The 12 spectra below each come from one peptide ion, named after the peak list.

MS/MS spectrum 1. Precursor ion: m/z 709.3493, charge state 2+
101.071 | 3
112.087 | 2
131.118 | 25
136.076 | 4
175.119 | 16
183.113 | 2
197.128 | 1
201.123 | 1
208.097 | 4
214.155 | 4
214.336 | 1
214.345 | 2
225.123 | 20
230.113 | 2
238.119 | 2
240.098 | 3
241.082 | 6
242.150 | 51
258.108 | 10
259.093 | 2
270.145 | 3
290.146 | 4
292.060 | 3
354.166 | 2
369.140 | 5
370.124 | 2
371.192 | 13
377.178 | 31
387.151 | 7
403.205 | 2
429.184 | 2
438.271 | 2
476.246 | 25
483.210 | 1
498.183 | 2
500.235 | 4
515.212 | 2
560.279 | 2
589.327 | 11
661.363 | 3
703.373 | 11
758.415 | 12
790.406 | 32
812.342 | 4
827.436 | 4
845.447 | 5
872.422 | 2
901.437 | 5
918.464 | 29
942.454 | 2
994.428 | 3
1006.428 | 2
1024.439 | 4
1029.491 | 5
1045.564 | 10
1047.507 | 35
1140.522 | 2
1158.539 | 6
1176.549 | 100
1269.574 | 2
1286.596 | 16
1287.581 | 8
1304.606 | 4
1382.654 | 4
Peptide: IQEEQSNIVSDR (prob. 0.99)
Monoisotopic mass: 1416.6845 Da
Backbone bonds with an ion: 11 of 11
Fragment annotation: 101.071 [imm Q]; 112.087 [imm R-NH3]; 175.119 [y1]; 214.155 [a2]; 225.123 [b2-NH3]; 230.113 [QE-CO internal]; 240.098 [QE-H2O internal]; 241.082 [EE-H2O internal]; 242.150 [b2]; 258.108 [QE internal]; 259.093 [EE internal]; 290.146 [y2]; 354.166 [b3-NH3]; 369.140 [QEE-H2O internal]; 371.192 [b3]; 377.178 [y3]; 387.151 [QEE internal]; 476.246 [y4]; 483.210 [b4-NH3]; 500.235 [b4]; 515.212 [QEEQ internal]; 589.327 [y5]; 703.373 [y6]; 790.406 [y7]; 812.342 [b7-NH3]; 901.437 [y8-NH3]; 918.464 [y8]; 942.454 [b8]; 1029.491 [y9-H2O]; 1047.507 [y9]; 1158.539 [y10-H2O]; 1176.549 [y10]; 1286.596 [y11-H2O]; 1287.581 [y11-NH3]; 1304.606 [y11]

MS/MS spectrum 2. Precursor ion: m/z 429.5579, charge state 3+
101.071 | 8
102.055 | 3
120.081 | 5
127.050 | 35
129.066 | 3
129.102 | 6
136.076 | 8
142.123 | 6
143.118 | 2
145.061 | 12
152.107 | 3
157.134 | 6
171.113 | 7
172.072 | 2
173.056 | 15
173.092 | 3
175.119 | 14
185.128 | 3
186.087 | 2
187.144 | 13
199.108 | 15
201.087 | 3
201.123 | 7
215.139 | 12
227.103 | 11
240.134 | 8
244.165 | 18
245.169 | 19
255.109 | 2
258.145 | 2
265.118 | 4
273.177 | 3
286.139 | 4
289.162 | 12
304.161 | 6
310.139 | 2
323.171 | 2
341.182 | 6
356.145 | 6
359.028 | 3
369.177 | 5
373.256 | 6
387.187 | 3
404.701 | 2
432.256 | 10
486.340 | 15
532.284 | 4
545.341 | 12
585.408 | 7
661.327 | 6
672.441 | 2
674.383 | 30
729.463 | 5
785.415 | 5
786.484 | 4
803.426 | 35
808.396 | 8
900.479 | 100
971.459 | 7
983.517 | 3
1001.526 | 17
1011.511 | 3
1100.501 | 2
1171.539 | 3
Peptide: GDLTPEELKER (prob. 0.99)
Monoisotopic mass: 1285.6514 Da
Backbone bonds with an ion: 9 of 10
Fragment annotation: 102.055 [imm E]; 145.061 [a2]; 171.113 [TP-CO internal]; 173.056 [b2]; 175.119 [y1]; 187.144 [LT-CO internal]; 199.108 [TP internal]; 215.139 [LT internal]; 227.103 [PE internal]; 258.145 [a3]; 273.177 [y4^2]; 286.139 [b3]; 304.161 [y2]; 356.145 [PEE internal]; 369.177 [b4-H2O]; 387.187 [b4]; 432.256 [y3]; 545.341 [y4]; 674.383 [y5]; 785.415 [y6-H2O]; 803.426 [y6]; 900.479 [y7]; 1001.526 [y8]

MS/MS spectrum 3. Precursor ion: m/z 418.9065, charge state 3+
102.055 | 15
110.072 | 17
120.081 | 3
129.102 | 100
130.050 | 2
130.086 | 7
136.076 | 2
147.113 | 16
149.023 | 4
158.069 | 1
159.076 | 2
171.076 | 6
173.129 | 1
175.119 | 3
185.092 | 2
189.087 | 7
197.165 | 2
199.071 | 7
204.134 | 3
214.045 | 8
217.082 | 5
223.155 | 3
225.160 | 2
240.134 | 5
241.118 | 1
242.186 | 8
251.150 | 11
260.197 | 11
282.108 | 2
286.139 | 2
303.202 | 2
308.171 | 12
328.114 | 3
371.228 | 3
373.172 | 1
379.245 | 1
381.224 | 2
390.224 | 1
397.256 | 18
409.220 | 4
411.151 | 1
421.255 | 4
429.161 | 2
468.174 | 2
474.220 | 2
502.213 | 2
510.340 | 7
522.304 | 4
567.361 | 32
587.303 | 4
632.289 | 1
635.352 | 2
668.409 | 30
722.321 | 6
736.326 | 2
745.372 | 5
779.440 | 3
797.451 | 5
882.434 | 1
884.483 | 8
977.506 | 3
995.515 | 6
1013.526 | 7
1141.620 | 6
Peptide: LKESETGLHLK (prob. 0.99)
Monoisotopic mass: 1253.6980 Da
Backbone bonds with an ion: 10 of 10
Fragment annotation: 102.055 [imm E]; 110.072 [imm H]; 129.102 [y1-H2O]; 130.086 [y1-NH3]; 147.113 [y1]; 159.076 [TG internal]; 189.087 [ES-CO internal]; 199.071 [ES-H2O internal]; 217.082 [ES internal]; 223.155 [LH-CO internal]; 225.160 [b2-NH3]; 242.186 [b2]; 251.150 [LH internal]; 260.197 [y2]; 308.171 [GLH internal]; 371.228 [b3]; 379.245 [y3-H2O]; 390.224 [y7-H2O^2]; 397.256 [y3]; 409.220 [TGLH internal]; 421.255 [GLHL internal]; 474.220 [KESE internal]; 510.340 [y4]; 567.361 [y5]; 587.303 [b5]; 668.409 [y6]; 745.372 [b7]; 779.440 [y7-H2O]; 797.451 [y7]; 884.483 [y8]; 977.506 [b9-H2O]; 995.515 [b9]; 1013.526 [y9]; 1141.620 [y10]

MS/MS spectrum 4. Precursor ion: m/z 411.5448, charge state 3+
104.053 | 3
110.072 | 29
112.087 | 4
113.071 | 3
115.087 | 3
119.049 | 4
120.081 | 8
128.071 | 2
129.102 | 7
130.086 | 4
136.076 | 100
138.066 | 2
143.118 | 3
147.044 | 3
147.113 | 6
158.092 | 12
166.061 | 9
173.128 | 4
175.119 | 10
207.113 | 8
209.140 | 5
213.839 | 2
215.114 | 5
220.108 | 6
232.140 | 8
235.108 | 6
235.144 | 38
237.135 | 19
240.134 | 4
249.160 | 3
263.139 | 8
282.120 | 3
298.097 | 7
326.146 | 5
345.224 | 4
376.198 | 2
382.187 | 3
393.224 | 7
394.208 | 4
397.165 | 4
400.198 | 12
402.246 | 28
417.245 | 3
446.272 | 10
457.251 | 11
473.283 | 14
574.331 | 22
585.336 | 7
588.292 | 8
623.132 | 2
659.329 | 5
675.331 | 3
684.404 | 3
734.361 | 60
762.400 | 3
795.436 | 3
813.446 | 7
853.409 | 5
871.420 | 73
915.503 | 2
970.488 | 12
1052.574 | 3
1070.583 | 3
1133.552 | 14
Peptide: VYVHC[Carbamidomethyl]TAGLGR (prob. 0.99)
Monoisotopic mass: 1231.6132 Da
Backbone bonds with an ion: 10 of 10
Fragment annotation: 110.072 [imm H]; 112.087 [imm R-NH3]; 136.076 [imm Y]; 158.092 [y1-NH3]; 175.119 [y1]; 209.140 [VH-CO internal]; 215.114 [y2-NH3]; 232.140 [y2]; 235.144 [a2]; 237.135 [VH internal]; 263.139 [b2]; 298.097 [HC[Carbamidomethyl] internal]; 345.224 [y3]; 397.165 [VHC[Carbamidomethyl] internal]; 400.198 [YVH internal]; 402.246 [y4]; 473.283 [y5]; 574.331 [y6]; 734.361 [y7]; 853.409 [y8-H2O]; 871.420 [y8]; 970.488 [y9]; 1133.552 [y10]

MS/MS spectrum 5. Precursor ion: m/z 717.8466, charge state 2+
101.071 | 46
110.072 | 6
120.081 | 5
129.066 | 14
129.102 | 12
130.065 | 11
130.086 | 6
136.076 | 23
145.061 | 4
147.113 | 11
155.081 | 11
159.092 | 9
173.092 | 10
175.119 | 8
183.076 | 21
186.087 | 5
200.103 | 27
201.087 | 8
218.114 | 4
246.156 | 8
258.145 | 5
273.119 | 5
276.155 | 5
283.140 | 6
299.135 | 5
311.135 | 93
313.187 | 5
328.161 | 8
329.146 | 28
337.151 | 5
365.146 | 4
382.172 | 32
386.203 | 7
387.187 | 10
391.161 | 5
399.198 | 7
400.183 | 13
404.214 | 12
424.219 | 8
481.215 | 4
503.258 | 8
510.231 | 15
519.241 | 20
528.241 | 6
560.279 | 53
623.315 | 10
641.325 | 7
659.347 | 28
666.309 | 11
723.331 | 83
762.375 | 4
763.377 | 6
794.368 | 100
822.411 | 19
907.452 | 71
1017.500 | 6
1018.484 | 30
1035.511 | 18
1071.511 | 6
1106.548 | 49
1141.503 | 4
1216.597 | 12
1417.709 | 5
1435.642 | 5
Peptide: EAQAQLAGFDQEK (prob. 0.99)
Monoisotopic mass: 1433.6787 Da
Backbone bonds with an ion: 11 of 12
Fragment annotation: 101.071 [imm Q]; 120.081 [imm F]; 129.066 [AG internal]; 129.102 [y1-H2O]; 130.086 [y1-NH3]; 147.113 [y1]; 173.092 [a2]; 183.076 [b2-H2O]; 200.103 [AQ internal]; 201.087 [b2]; 258.145 [y2-H2O]; 276.155 [y2]; 311.135 [b3-H2O]; 313.187 [AQL internal]; 328.161 [QAQ internal]; 329.146 [b3]; 382.172 [b4-H2O]; 386.203 [y3-H2O]; 387.187 [y3-NH3]; 391.161 [FDQ internal]; 399.198 [AQAQ internal]; 400.183 [b4]; 404.214 [y3]; 510.231 [b5-H2O]; 519.241 [y4]; 528.241 [b5]; 623.315 [b6-H2O]; 641.325 [b6]; 666.309 [y5]; 723.331 [y6]; 794.368 [y7]; 907.452 [y8]; 1017.500 [y9-H2O]; 1018.484 [y9-NH3]; 1035.511 [y9]; 1106.548 [y10]; 1216.597 [y11-H2O]

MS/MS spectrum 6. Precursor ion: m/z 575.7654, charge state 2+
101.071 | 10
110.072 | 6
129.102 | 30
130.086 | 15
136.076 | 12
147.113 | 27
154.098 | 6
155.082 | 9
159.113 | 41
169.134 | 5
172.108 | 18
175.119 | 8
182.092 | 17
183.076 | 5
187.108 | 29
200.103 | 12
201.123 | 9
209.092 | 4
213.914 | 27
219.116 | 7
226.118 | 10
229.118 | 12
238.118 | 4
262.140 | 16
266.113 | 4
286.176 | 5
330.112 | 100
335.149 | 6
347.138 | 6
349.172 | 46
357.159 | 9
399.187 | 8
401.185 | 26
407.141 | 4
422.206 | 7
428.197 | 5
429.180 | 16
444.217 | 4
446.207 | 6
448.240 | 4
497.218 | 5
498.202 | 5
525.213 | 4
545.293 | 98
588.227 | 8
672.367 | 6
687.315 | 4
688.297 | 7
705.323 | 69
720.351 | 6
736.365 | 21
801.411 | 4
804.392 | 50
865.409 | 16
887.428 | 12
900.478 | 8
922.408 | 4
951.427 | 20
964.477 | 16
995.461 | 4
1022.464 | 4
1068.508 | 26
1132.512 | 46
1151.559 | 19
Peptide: QAM[Oxidation]VC[Carbamidomethyl]PVSDK (prob. 0.99)
Monoisotopic mass: 1149.5158 Da
Backbone bonds with an ion: 9 of 9
Fragment annotation: 101.071 [a1]; 129.102 [y1-H2O]; 130.086 [y1-NH3]; 147.113 [y1]; 159.113 [VS-CO internal]; 172.108 [a2]; 182.092 [b2-H2O]; 183.076 [b2-NH3]; 187.108 [VS internal]; 200.103 [b2]; 262.140 [y2]; 330.112 [b3-NH3]; 347.138 [b3]; 349.172 [y3]; 357.159 [VC[Carbamidomethyl]P internal]; 399.187 [PVSD internal]; 407.141 [M[Oxidation]VC[Carbamidomethyl] internal]; 428.197 [b4-H2O]; 429.180 [b4-NH3]; 446.207 [b4]; 448.240 [y4]; 545.293 [y5]; 588.227 [b5-H2O]; 687.315 [y6-H2O]; 688.297 [y6-NH3]; 705.323 [y6]; 804.392 [y7]; 887.428 [y8-CH4SO]; 951.427 [y8]; 1022.464 [y9]

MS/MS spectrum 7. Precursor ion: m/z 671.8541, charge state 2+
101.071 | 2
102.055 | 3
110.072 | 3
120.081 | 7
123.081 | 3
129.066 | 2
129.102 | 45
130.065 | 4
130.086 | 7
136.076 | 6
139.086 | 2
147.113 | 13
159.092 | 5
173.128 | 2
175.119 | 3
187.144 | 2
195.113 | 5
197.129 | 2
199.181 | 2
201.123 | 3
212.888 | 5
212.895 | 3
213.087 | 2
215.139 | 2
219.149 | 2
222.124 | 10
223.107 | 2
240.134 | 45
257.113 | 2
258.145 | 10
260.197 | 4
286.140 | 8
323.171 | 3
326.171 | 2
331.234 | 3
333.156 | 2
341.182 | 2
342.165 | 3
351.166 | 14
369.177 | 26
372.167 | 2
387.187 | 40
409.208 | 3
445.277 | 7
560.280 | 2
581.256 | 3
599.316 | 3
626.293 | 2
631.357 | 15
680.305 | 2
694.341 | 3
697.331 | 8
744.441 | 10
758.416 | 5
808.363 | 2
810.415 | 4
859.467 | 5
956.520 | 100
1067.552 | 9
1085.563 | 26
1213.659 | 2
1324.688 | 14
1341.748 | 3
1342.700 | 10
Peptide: EKEPDIWNAIK (prob. 0.99)
Monoisotopic mass: 1341.6929 Da
Backbone bonds with an ion: 10 of 10
Fragment annotation: 102.055 [a1]; 129.102 [y1-H2O]; 130.086 [y1-NH3]; 147.113 [y1]; 159.092 [imm W]; 213.087 [PD internal]; 240.134 [b2-H2O]; 258.145 [b2]; 260.197 [y2]; 326.171 [PDI internal]; 331.234 [y3]; 369.177 [b3-H2O]; 372.167 [WNA internal]; 387.187 [b3]; 445.277 [y4]; 581.256 [b5-H2O]; 626.293 [PDIWN internal]; 631.357 [y5]; 694.341 [b6-H2O]; 697.331 [PDIWNA internal]; 744.441 [y6]; 859.467 [y7]; 956.520 [y8]; 1067.552 [y9-H2O]; 1085.563 [y9]; 1213.659 [y10]; 1342.700 [precursor]

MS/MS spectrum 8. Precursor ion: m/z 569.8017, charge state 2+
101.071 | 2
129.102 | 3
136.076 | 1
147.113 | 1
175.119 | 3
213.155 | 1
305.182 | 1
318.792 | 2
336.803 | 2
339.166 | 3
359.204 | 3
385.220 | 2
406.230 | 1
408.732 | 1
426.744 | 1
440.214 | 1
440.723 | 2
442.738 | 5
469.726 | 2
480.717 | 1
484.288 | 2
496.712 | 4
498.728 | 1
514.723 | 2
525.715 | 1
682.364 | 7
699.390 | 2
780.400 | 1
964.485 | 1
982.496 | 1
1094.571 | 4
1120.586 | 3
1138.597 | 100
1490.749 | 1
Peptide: [Gln->pyro-Glu]-QVQTPSRPSR (prob. 0.90)
Monoisotopic mass: 1137.5891 Da
Backbone bonds with an ion: 4 of 9
Fragment annotation: 101.071 [imm Q]; 175.119 [y1]; 339.166 [b3]; 359.204 [y3]; 440.214 [b4]; 682.364 [y6-NH3]; 699.390 [y6]; 780.400 [b7]; 964.485 [b9]; 1138.597 [precursor]

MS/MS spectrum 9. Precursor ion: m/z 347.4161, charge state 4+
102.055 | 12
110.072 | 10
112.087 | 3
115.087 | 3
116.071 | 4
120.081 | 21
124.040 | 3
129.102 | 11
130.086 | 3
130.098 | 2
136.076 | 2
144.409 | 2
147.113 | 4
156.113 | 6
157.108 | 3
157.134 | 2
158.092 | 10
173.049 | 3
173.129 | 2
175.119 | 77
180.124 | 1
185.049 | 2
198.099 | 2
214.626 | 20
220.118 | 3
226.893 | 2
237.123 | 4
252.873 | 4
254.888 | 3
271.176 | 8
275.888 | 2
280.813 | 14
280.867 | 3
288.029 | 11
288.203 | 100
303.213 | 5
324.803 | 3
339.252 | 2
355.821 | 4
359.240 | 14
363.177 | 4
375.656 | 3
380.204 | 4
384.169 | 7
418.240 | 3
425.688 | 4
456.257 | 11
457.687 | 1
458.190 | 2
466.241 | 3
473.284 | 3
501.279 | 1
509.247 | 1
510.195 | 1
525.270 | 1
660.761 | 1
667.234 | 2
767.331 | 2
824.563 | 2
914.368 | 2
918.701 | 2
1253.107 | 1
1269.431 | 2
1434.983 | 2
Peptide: KNHEEEM[Oxidation]NALR (prob. 0.99)
Monoisotopic mass: 1385.6358 Da
Backbone bonds with an ion: 7 of 10
Fragment annotation: 102.055 [imm E]; 110.072 [imm H]; 112.087 [imm R-NH3]; 157.108 [y1-H2O]; 158.092 [y1-NH3]; 175.119 [y1]; 180.124 [y3^2]; 271.176 [y2-NH3]; 288.203 [y2]; 359.240 [y3]; 363.177 [b3-NH3]; 375.656 [b6-NH3^2]; 380.204 [b3]; 384.169 [b6^2]; 456.257 [y4-NH3]; 457.687 [b7^2]; 473.284 [y4]; 509.247 [b4]; 510.195 [NHEE internal]; 767.331 [b6]; 914.368 [b7]

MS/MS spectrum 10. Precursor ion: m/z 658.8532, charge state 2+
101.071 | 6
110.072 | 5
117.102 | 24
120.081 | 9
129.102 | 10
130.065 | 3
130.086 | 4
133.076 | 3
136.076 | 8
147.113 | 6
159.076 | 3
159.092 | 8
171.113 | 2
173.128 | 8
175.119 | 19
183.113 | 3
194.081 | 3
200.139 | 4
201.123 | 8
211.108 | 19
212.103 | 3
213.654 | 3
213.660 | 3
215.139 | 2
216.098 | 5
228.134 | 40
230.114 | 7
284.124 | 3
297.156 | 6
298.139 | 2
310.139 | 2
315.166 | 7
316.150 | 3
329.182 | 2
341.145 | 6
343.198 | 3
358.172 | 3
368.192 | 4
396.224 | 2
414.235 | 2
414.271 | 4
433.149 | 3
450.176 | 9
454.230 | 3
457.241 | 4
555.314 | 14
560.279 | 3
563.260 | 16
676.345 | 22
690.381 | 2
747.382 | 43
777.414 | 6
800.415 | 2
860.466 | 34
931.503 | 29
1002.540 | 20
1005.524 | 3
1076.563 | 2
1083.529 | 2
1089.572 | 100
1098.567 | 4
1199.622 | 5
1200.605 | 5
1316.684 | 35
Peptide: VQSAALALIC[Carbamidomethyl]DR (prob. 0.99)
Monoisotopic mass: 1315.6918 Da
Backbone bonds with an ion: 9 of 11
Fragment annotation: 101.071 [imm Q]; 159.076 [SA internal]; 175.119 [y1]; 200.139 [a2]; 211.108 [b2-NH3]; 212.103 [SAA-H2O internal]; 216.098 [QS internal]; 228.134 [b2]; 230.114 [SAA internal]; 297.156 [b3-H2O]; 298.139 [b3-NH3]; 315.166 [b3]; 343.198 [SAAL internal]; 358.172 [QSAA internal]; 368.192 [b4-H2O]; 433.149 [y3-NH3]; 450.176 [y3]; 457.241 [b5]; 563.260 [y4]; 676.345 [y5]; 747.382 [y6]; 860.466 [y7]; 931.503 [y8]; 1002.540 [y9]; 1089.572 [y10]; 1199.622 [y11-H2O]; 1200.605 [y11-NH3]

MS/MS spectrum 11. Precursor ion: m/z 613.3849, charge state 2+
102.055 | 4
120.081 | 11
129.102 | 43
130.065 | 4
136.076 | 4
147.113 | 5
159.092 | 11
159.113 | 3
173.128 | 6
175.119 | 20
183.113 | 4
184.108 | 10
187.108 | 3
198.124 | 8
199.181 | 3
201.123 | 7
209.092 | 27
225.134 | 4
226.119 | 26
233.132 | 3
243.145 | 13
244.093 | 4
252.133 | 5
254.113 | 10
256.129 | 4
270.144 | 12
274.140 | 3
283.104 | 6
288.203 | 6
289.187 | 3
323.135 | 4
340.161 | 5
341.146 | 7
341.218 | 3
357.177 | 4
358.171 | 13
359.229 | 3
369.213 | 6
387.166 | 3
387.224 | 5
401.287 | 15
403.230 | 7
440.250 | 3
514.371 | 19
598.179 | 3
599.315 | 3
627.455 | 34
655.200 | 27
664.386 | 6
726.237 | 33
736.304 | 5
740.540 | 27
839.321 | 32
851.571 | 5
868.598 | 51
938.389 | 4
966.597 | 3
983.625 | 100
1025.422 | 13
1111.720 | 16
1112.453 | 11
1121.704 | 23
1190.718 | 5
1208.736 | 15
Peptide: NKDQLLILIR (prob. 0.99)
Monoisotopic mass: 1224.7554 Da
Backbone bonds with an ion: 9 of 9
Fragment annotation: 175.119 [y1]; 225.134 [b2-H2O]; 226.119 [b2-NH3]; 243.145 [b2]; 244.093 [DQ internal]; 288.203 [y2]; 340.161 [b3-H2O]; 341.146 [b3-NH3]; 357.177 [DQL internal]; 358.171 [b3]; 401.287 [y3]; 514.371 [y4]; 599.315 [b5]; 627.455 [y5]; 740.540 [y6]; 851.571 [y7-NH3]; 868.598 [y7]; 966.597 [y8-NH3]; 983.625 [y8]; 1111.720 [y9]

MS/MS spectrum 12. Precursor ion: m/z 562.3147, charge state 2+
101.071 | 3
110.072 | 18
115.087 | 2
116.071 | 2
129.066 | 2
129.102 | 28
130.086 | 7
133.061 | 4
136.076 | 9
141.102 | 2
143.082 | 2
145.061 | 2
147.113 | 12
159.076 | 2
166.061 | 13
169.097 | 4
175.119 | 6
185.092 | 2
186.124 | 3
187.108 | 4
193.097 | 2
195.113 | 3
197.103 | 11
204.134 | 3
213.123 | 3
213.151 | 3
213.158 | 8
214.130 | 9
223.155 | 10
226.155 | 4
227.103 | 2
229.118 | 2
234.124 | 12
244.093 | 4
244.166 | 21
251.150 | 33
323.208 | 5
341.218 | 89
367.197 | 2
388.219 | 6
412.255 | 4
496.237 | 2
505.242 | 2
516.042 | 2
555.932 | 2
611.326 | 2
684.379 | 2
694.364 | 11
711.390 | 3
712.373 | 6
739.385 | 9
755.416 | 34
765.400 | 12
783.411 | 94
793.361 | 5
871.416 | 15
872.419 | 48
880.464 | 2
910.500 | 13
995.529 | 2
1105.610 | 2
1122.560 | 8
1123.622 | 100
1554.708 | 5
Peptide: GRPAASATAPPK (prob. 0.99)
Monoisotopic mass: 1122.6146 Da
Backbone bonds with an ion: 6 of 11
Fragment annotation: 129.102 [y1-H2O]; 130.086 [y1-NH3]; 147.113 [y1]; 197.103 [b2-NH3]; 214.130 [b2]; 226.155 [y2-H2O]; 244.166 [y2]; 323.208 [y3-H2O]; 341.218 [y3]; 367.197 [TAPP internal]; 412.255 [y4]; 611.326 [b7]; 684.379 [a8]; 694.364 [b8-H2O]; 712.373 [b8]; 755.416 [a9]; 765.400 [b9-H2O]; 783.411 [b9]; 880.464 [b10]; 910.500 [y10]; 1123.622 [precursor]

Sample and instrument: Species: Nicotiana benthamiana. Cleavage enzyme: trypsin. Where isotope peaks gave a fragment's charge, it was converted to its singly charged m/z.